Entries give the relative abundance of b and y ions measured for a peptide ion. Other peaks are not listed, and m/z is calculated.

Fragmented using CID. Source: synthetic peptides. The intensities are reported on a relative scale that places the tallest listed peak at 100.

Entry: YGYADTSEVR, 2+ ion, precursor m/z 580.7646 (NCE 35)
mz = 175.12 | int = 3 | id = y_1,
mz = 221.09 | int = 14 | id = b_2,
mz = 274.19 | int = 14 | id = y_2,
mz = 296.16 | int = 1 | id = y_5 2+,
mz = 353.67 | int = 1 | id = y_6 2+,
mz = 384.16 | int = 36 | id = b_3,
mz = 389.19 | int = 1 | id = y_7 2+,
mz = 403.23 | int = 9 | id = y_3,
mz = 455.19 | int = 19 | id = b_4,
mz = 470.72 | int = 34 | id = y_8 2+,
mz = 490.26 | int = 23 | id = y_4,
mz = 499.23 | int = 3 | id = y_9 2+,
mz = 570.22 | int = 23 | id = b_5,
mz = 591.31 | int = 37 | id = y_5,
mz = 671.27 | int = 6 | id = b_6,
mz = 706.34 | int = 91 | id = y_6,
mz = 758.30 | int = 2 | id = b_7,
mz = 777.37 | int = 100 | id = y_7,
mz = 887.34 | int = 7 | id = b_8,
mz = 940.44 | int = 33 | id = y_8,
mz = 986.41 | int = 6 | id = b_9,
mz = 997.46 | int = 18 | id = y_9

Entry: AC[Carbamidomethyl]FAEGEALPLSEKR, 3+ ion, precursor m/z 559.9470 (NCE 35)
mz = 175.12 | int = 1 | id = y_1,
mz = 232.08 | int = 7 | id = b_2,
mz = 260.15 | int = 1 | id = y_4 2+,
mz = 303.21 | int = 1 | id = y_2,
mz = 365.22 | int = 2 | id = y_6 2+,
mz = 379.14 | int = 3 | id = b_3,
mz = 421.76 | int = 1 | id = y_7 2+,
mz = 432.26 | int = 1 | id = y_3,
mz = 450.18 | int = 1 | id = b_4,
mz = 457.28 | int = 1 | id = y_8 2+,
mz = 519.29 | int = 1 | id = y_4,
mz = 521.80 | int = 1 | id = y_9 2+,
mz = 550.31 | int = 9 | id = y_10 2+,
mz = 579.22 | int = 1 | id = b_5,
mz = 614.83 | int = 8 | id = y_11 2+,
mz = 632.37 | int = 1 | id = y_5,
mz = 636.24 | int = 1 | id = b_6,
mz = 650.35 | int = 16 | id = y_12 2+,
mz = 723.88 | int = 100 | id = y_13 2+,
mz = 729.43 | int = 2 | id = y_6,
mz = 765.29 | int = 1 | id = b_7,
mz = 803.90 | int = 1 | id = y_14 2+,
mz = 836.32 | int = 1 | id = b_8,
mz = 842.51 | int = 1 | id = y_7,
mz = 913.55 | int = 1 | id = y_8,
mz = 949.41 | int = 1 | id = b_9,
mz = 1046.46 | int = 1 | id = b_10,
mz = 1099.61 | int = 1 | id = y_10,
mz = 1159.55 | int = 1 | id = b_11,
mz = 1228.65 | int = 1 | id = y_11,
mz = 1375.62 | int = 1 | id = b_13

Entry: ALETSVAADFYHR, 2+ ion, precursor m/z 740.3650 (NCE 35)
mz = 312.18 | int = 3 | id = y_2,
mz = 314.17 | int = 3 | id = b_3,
mz = 415.22 | int = 4 | id = b_4,
mz = 440.21 | int = 3 | id = y_7 2+,
mz = 475.24 | int = 11 | id = y_3,
mz = 502.25 | int = 5 | id = b_5,
mz = 533.26 | int = 3 | id = y_9 2+,
mz = 583.78 | int = 39 | id = y_10 2+,
mz = 601.32 | int = 16 | id = b_6,
mz = 622.31 | int = 31 | id = y_4,
mz = 648.30 | int = 23 | id = y_11 2+,
mz = 653.31 | int = 2 | id = b_12 2+,
mz = 672.36 | int = 5 | id = b_7,
mz = 743.39 | int = 1 | id = b_8,
mz = 808.37 | int = 37 | id = y_6,
mz = 858.42 | int = 9 | id = b_9,
mz = 879.41 | int = 100 | id = y_7,
mz = 978.48 | int = 29 | id = y_8,
mz = 1005.49 | int = 5 | id = b_10,
mz = 1065.51 | int = 18 | id = y_9,
mz = 1166.56 | int = 10 | id = y_10,
mz = 1168.55 | int = 3 | id = b_11,
mz = 1295.60 | int = 3 | id = y_11,
mz = 1305.61 | int = 6 | id = b_12,
mz = 1408.69 | int = 1 | id = y_12

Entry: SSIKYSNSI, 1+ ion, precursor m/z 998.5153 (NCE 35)
mz = 288.16 | int = 2 | id = b_3,
mz = 333.18 | int = 1 | id = y_3,
mz = 416.25 | int = 21 | id = b_4,
mz = 420.21 | int = 1 | id = y_4,
mz = 579.31 | int = 100 | id = b_5,
mz = 583.27 | int = 12 | id = y_5,
mz = 666.35 | int = 44 | id = b_6,
mz = 711.37 | int = 78 | id = y_6,
mz = 780.39 | int = 54 | id = b_7,
mz = 824.45 | int = 32 | id = y_7,
mz = 867.42 | int = 54 | id = b_8,
mz = 911.48 | int = 2 | id = y_8

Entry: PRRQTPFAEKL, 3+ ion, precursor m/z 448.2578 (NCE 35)
mz = 132.10 | int = 2 | id = y_1,
mz = 195.12 | int = 1 | id = y_3 2+,
mz = 205.63 | int = 1 | id = b_3 2+,
mz = 254.16 | int = 1 | id = b_2,
mz = 260.20 | int = 3 | id = y_2,
mz = 269.66 | int = 2 | id = b_4 2+,
mz = 304.18 | int = 1 | id = y_5 2+,
mz = 320.19 | int = 2 | id = b_5 2+,
mz = 352.70 | int = 1 | id = y_6 2+,
mz = 389.24 | int = 1 | id = y_3,
mz = 403.23 | int = 1 | id = y_7 2+,
mz = 410.26 | int = 2 | id = b_3,
mz = 442.25 | int = 30 | id = b_7 2+,
mz = 460.28 | int = 1 | id = y_4,
mz = 467.26 | int = 1 | id = y_8 2+,
mz = 477.77 | int = 16 | id = b_8 2+,
mz = 538.32 | int = 1 | id = b_4,
mz = 542.29 | int = 100 | id = b_9 2+,
mz = 545.31 | int = 1 | id = y_9 2+,
mz = 606.34 | int = 62 | id = b_10 2+,
mz = 607.34 | int = 44 | id = y_5,
mz = 623.36 | int = 1 | id = y_10 2+,
mz = 639.37 | int = 1 | id = b_5,
mz = 704.40 | int = 1 | id = y_6,
mz = 736.42 | int = 1 | id = b_6,
mz = 805.45 | int = 1 | id = y_7,
mz = 883.49 | int = 1 | id = b_7,
mz = 933.50 | int = 1 | id = y_8

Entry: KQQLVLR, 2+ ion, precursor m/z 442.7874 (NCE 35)
mz = 175.12 | int = 13 | id = y_1,
mz = 250.68 | int = 1 | id = y_4 2+,
mz = 257.16 | int = 14 | id = b_2,
mz = 288.20 | int = 23 | id = y_2,
mz = 299.19 | int = 1 | id = b_5 2+,
mz = 314.71 | int = 1 | id = y_5 2+,
mz = 355.73 | int = 1 | id = b_6 2+,
mz = 385.22 | int = 3 | id = b_3,
mz = 387.27 | int = 16 | id = y_3,
mz = 498.30 | int = 3 | id = b_4,
mz = 500.36 | int = 25 | id = y_4,
mz = 597.37 | int = 6 | id = b_5,
mz = 628.41 | int = 89 | id = y_5,
mz = 710.46 | int = 10 | id = b_6,
mz = 756.47 | int = 100 | id = y_6

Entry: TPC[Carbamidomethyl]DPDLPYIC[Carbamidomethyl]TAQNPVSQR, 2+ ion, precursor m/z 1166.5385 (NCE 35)
mz = 359.14 | int = 1 | id = b_3,
mz = 390.21 | int = 5 | id = y_3,
mz = 474.17 | int = 20 | id = b_4,
mz = 489.28 | int = 1 | id = y_4,
mz = 571.22 | int = 1 | id = b_5,
mz = 586.33 | int = 27 | id = y_5,
mz = 637.32 | int = 1 | id = y_11 2+,
mz = 686.24 | int = 16 | id = b_6,
mz = 700.37 | int = 21 | id = y_6,
mz = 718.85 | int = 1 | id = y_12 2+,
mz = 767.38 | int = 3 | id = y_13 2+,
mz = 799.33 | int = 31 | id = b_7,
mz = 823.92 | int = 3 | id = y_14 2+,
mz = 828.43 | int = 10 | id = y_7,
mz = 881.43 | int = 1 | id = y_15 2+,
mz = 896.38 | int = 2 | id = b_8,
mz = 899.47 | int = 14 | id = y_8,
mz = 929.96 | int = 26 | id = y_16 2+,
mz = 1000.52 | int = 14 | id = y_9,
mz = 1059.45 | int = 7 | id = b_9,
mz = 1067.49 | int = 5 | id = y_18 2+,
mz = 1116.01 | int = 8 | id = y_19 2+,
mz = 1160.55 | int = 11 | id = y_10,
mz = 1172.53 | int = 1 | id = b_10,
mz = 1273.63 | int = 19 | id = y_11,
mz = 1332.56 | int = 5 | id = b_11,
mz = 1433.61 | int = 2 | id = b_12,
mz = 1436.70 | int = 5 | id = y_12,
mz = 1504.64 | int = 3 | id = b_13,
mz = 1533.75 | int = 100 | id = y_13,
mz = 1632.70 | int = 4 | id = b_14,
mz = 1646.83 | int = 22 | id = y_14,
mz = 1746.75 | int = 8 | id = b_15,
mz = 1761.86 | int = 1 | id = y_15,
mz = 1843.80 | int = 1 | id = b_16,
mz = 1858.91 | int = 26 | id = y_16,
mz = 1942.87 | int = 4 | id = b_17,
mz = 1973.94 | int = 2 | id = y_17

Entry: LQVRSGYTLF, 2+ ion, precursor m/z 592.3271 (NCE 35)
mz = 166.09 | int = 1 | id = y_1,
mz = 242.15 | int = 15 | id = b_2,
mz = 279.17 | int = 16 | id = y_2,
mz = 321.19 | int = 1 | id = b_6 2+,
mz = 341.22 | int = 4 | id = b_3,
mz = 380.22 | int = 7 | id = y_3,
mz = 402.72 | int = 1 | id = b_7 2+,
mz = 422.22 | int = 1 | id = y_7 2+,
mz = 453.25 | int = 38 | id = b_8 2+,
mz = 497.32 | int = 19 | id = b_4,
mz = 509.79 | int = 100 | id = b_9 2+,
mz = 535.79 | int = 2 | id = y_9 2+,
mz = 543.28 | int = 4 | id = y_4,
mz = 584.35 | int = 4 | id = b_5,
mz = 600.30 | int = 1 | id = y_5,
mz = 641.37 | int = 6 | id = b_6,
mz = 687.33 | int = 5 | id = y_6,
mz = 804.44 | int = 35 | id = b_7,
mz = 843.44 | int = 12 | id = y_7,
mz = 905.48 | int = 78 | id = b_8,
mz = 942.50 | int = 33 | id = y_8,
mz = 1018.57 | int = 44 | id = b_9,
mz = 1070.56 | int = 1 | id = y_9

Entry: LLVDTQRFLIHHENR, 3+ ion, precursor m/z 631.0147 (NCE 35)
mz = 209.61 | int = 1 | id = y_3 2+,
mz = 227.18 | int = 14 | id = b_2,
mz = 278.14 | int = 2 | id = y_4 2+,
mz = 289.16 | int = 9 | id = y_2,
mz = 326.24 | int = 6 | id = b_3,
mz = 346.66 | int = 6 | id = y_5 2+,
mz = 403.21 | int = 9 | id = y_6 2+,
mz = 418.20 | int = 9 | id = y_3,
mz = 441.27 | int = 9 | id = b_4,
mz = 487.28 | int = 8 | id = b_8 2+,
mz = 533.28 | int = 3 | id = y_8 2+,
mz = 542.32 | int = 8 | id = b_5,
mz = 555.26 | int = 41 | id = y_4,
mz = 600.36 | int = 17 | id = b_10 2+,
mz = 611.33 | int = 9 | id = y_9 2+,
mz = 668.89 | int = 9 | id = b_11 2+,
mz = 670.38 | int = 5 | id = b_6,
mz = 675.36 | int = 9 | id = y_10 2+,
mz = 692.32 | int = 17 | id = y_5,
mz = 725.89 | int = 13 | id = y_11 2+,
mz = 737.42 | int = 6 | id = b_12 2+,
mz = 783.40 | int = 32 | id = y_12 2+,
mz = 801.94 | int = 17 | id = b_13 2+,
mz = 805.41 | int = 10 | id = y_6,
mz = 826.48 | int = 4 | id = b_7,
mz = 832.93 | int = 100 | id = y_13 2+,
mz = 858.96 | int = 10 | id = b_14 2+,
mz = 889.48 | int = 17 | id = y_14 2+,
mz = 918.49 | int = 3 | id = y_7,
mz = 973.55 | int = 5 | id = b_8,
mz = 1065.56 | int = 1 | id = y_8,
mz = 1086.63 | int = 12 | id = b_9,
mz = 1199.71 | int = 9 | id = b_10,
mz = 1336.77 | int = 2 | id = b_11

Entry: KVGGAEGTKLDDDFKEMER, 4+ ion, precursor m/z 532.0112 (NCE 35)
mz = 175.12 | int = 7 | id = y_1,
mz = 207.13 | int = 1 | id = b_5 2+,
mz = 218.10 | int = 1 | id = y_3 2+,
mz = 228.17 | int = 1 | id = b_2,
mz = 231.45 | int = 2 | id = y_5 3+,
mz = 276.82 | int = 2 | id = b_9 3+,
mz = 282.63 | int = 1 | id = y_4 2+,
mz = 285.19 | int = 1 | id = b_3,
mz = 300.16 | int = 1 | id = b_7 2+,
mz = 304.16 | int = 4 | id = y_2,
mz = 314.52 | int = 1 | id = b_10 3+,
mz = 342.21 | int = 1 | id = b_4,
mz = 346.67 | int = 11 | id = y_5 2+,
mz = 352.86 | int = 2 | id = b_11 3+,
mz = 357.16 | int = 2 | id = y_8 3+,
mz = 391.20 | int = 1 | id = b_12 3+,
mz = 395.50 | int = 2 | id = y_9 3+,
mz = 413.25 | int = 2 | id = b_5,
mz = 414.73 | int = 2 | id = b_9 2+,
mz = 420.21 | int = 98 | id = y_6 2+,
mz = 429.55 | int = 2 | id = b_13 3+,
mz = 433.20 | int = 4 | id = y_10 3+,
mz = 435.20 | int = 10 | id = y_3,
mz = 471.27 | int = 5 | id = b_10 2+,
mz = 477.72 | int = 26 | id = y_7 2+,
mz = 521.27 | int = 7 | id = b_15 3+,
mz = 528.58 | int = 1 | id = y_13 3+,
mz = 528.79 | int = 1 | id = b_11 2+,
mz = 535.23 | int = 1 | id = y_8 2+,
mz = 542.29 | int = 5 | id = b_6,
mz = 564.24 | int = 30 | id = y_4,
mz = 564.28 | int = 30 | id = b_16 3+,
mz = 586.30 | int = 12 | id = b_12 2+,
mz = 592.75 | int = 5 | id = y_9 2+,
mz = 599.31 | int = 3 | id = b_7,
mz = 607.96 | int = 3 | id = b_17 3+,
mz = 614.28 | int = 10 | id = y_16 3+,
mz = 633.29 | int = 100 | id = y_17 3+,
mz = 643.81 | int = 86 | id = b_13 2+,
mz = 649.29 | int = 16 | id = y_10 2+,
mz = 650.98 | int = 5 | id = b_18 3+,
mz = 666.31 | int = 92 | id = y_18 3+,
mz = 692.34 | int = 6 | id = y_5,
mz = 700.36 | int = 7 | id = b_8,
mz = 713.34 | int = 6 | id = y_11 2+,
mz = 717.35 | int = 9 | id = b_14 2+,
mz = 763.86 | int = 2 | id = y_12 2+,
mz = 781.40 | int = 2 | id = b_15 2+,
mz = 792.37 | int = 5 | id = y_13 2+,
mz = 828.46 | int = 4 | id = b_9,
mz = 839.41 | int = 1 | id = y_6,
mz = 856.89 | int = 2 | id = y_14 2+,
mz = 892.41 | int = 1 | id = y_15 2+,
mz = 920.92 | int = 2 | id = y_16 2+,
mz = 941.54 | int = 1 | id = b_10,
mz = 949.43 | int = 3 | id = y_17 2+,
mz = 954.43 | int = 1 | id = y_7,
mz = 1056.57 | int = 1 | id = b_11,
mz = 1069.46 | int = 1 | id = y_8,
mz = 1171.60 | int = 1 | id = b_12,
mz = 1286.62 | int = 1 | id = b_13,
mz = 1297.57 | int = 1 | id = y_10,
mz = 1433.69 | int = 1 | id = b_14

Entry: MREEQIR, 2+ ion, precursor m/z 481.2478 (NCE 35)
mz = 175.12 | int = 46 | id = y_1,
mz = 273.16 | int = 3 | id = y_4 2+,
mz = 288.15 | int = 19 | id = b_2,
mz = 288.20 | int = 19 | id = y_2,
mz = 337.65 | int = 5 | id = b_5 2+,
mz = 337.68 | int = 5 | id = y_5 2+,
mz = 394.19 | int = 12 | id = b_6 2+,
mz = 416.26 | int = 39 | id = y_3,
mz = 417.19 | int = 30 | id = b_3,
mz = 545.30 | int = 29 | id = y_4,
mz = 546.23 | int = 38 | id = b_4,
mz = 674.29 | int = 100 | id = b_5,
mz = 674.35 | int = 100 | id = y_5,
mz = 787.38 | int = 89 | id = b_6,
mz = 830.45 | int = 1 | id = y_6

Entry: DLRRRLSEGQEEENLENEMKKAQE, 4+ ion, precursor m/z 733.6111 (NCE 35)
mz = 229.12 | int = 1 | id = b_2,
mz = 233.15 | int = 1 | id = b_5 3+,
mz = 238.13 | int = 1 | id = y_4 2+,
mz = 270.84 | int = 1 | id = b_6 3+,
mz = 271.16 | int = 1 | id = b_4 2+,
mz = 276.12 | int = 5 | id = y_2,
mz = 302.18 | int = 1 | id = y_5 2+,
mz = 326.50 | int = 1 | id = y_8 3+,
mz = 342.86 | int = 1 | id = b_8 3+,
mz = 347.16 | int = 3 | id = y_3,
mz = 349.21 | int = 1 | id = b_5 2+,
mz = 361.87 | int = 1 | id = b_9 3+,
mz = 367.70 | int = 9 | id = y_6 2+,
mz = 385.22 | int = 2 | id = b_3,
mz = 404.56 | int = 1 | id = b_10 3+,
mz = 407.20 | int = 1 | id = y_10 3+,
mz = 432.22 | int = 2 | id = y_7 2+,
mz = 445.22 | int = 1 | id = y_11 3+,
mz = 447.57 | int = 4 | id = b_11 3+,
mz = 449.27 | int = 2 | id = b_7 2+,
mz = 475.25 | int = 16 | id = y_4,
mz = 488.23 | int = 2 | id = y_12 3+,
mz = 489.24 | int = 25 | id = y_8 2+,
mz = 490.59 | int = 8 | id = b_12 3+,
mz = 513.79 | int = 7 | id = b_8 2+,
mz = 531.25 | int = 1 | id = y_13 3+,
mz = 533.60 | int = 17 | id = b_13 3+,
mz = 541.32 | int = 3 | id = b_4,
mz = 542.30 | int = 2 | id = b_9 2+,
mz = 553.76 | int = 5 | id = y_9 2+,
mz = 571.62 | int = 62 | id = b_14 3+,
mz = 574.26 | int = 1 | id = y_14 3+,
mz = 603.35 | int = 35 | id = y_5,
mz = 606.33 | int = 5 | id = b_10 2+,
mz = 609.31 | int = 29 | id = b_15 3+,
mz = 610.30 | int = 14 | id = y_10 2+,
mz = 616.95 | int = 1 | id = y_15 3+,
mz = 635.95 | int = 3 | id = y_16 3+,
mz = 652.32 | int = 63 | id = b_16 3+,
mz = 667.32 | int = 15 | id = y_11 2+,
mz = 670.86 | int = 17 | id = b_11 2+,
mz = 678.97 | int = 20 | id = y_17 3+,
mz = 690.34 | int = 37 | id = b_17 3+,
mz = 697.42 | int = 35 | id = b_5,
mz = 707.98 | int = 11 | id = y_18 3+,
mz = 734.39 | int = 1 | id = y_6,
mz = 735.38 | int = 1 | id = b_12 2+,
mz = 777.03 | int = 3 | id = b_19 3+,
mz = 796.37 | int = 5 | id = y_13 2+,
mz = 799.90 | int = 20 | id = b_13 2+,
mz = 810.51 | int = 3 | id = b_6,
mz = 819.73 | int = 31 | id = b_20 3+,
mz = 849.74 | int = 9 | id = y_21 3+,
mz = 856.92 | int = 100 | id = b_14 2+,
mz = 860.89 | int = 3 | id = y_14 2+,
mz = 862.43 | int = 24 | id = b_21 3+,
mz = 863.43 | int = 20 | id = y_7,
mz = 886.11 | int = 15 | id = b_22 3+,
mz = 897.54 | int = 4 | id = b_7,
mz = 913.46 | int = 30 | id = b_15 2+,
mz = 924.92 | int = 4 | id = y_15 2+,
mz = 928.79 | int = 19 | id = b_23 3+,
mz = 939.47 | int = 2 | id = y_23 3+,
mz = 953.43 | int = 11 | id = y_16 2+,
mz = 977.47 | int = 51 | id = y_8,
mz = 977.98 | int = 51 | id = b_16 2+,
mz = 1017.95 | int = 5 | id = y_17 2+,
mz = 1026.58 | int = 14 | id = b_8,
mz = 1035.00 | int = 15 | id = b_17 2+,
mz = 1061.47 | int = 2 | id = y_18 2+,
mz = 1099.53 | int = 15 | id = b_18 2+,
mz = 1106.51 | int = 12 | id = y_9,
mz = 1118.01 | int = 1 | id = y_19 2+,
mz = 1165.05 | int = 4 | id = b_19 2+,
mz = 1196.06 | int = 1 | id = y_20 2+,
mz = 1211.66 | int = 1 | id = b_10,
mz = 1219.60 | int = 2 | id = y_10,
mz = 1229.09 | int = 2 | id = b_20 2+,
mz = 1328.66 | int = 1 | id = b_22 2+,
mz = 1333.64 | int = 1 | id = y_11,
mz = 1340.70 | int = 1 | id = b_11,
mz = 1469.75 | int = 1 | id = b_12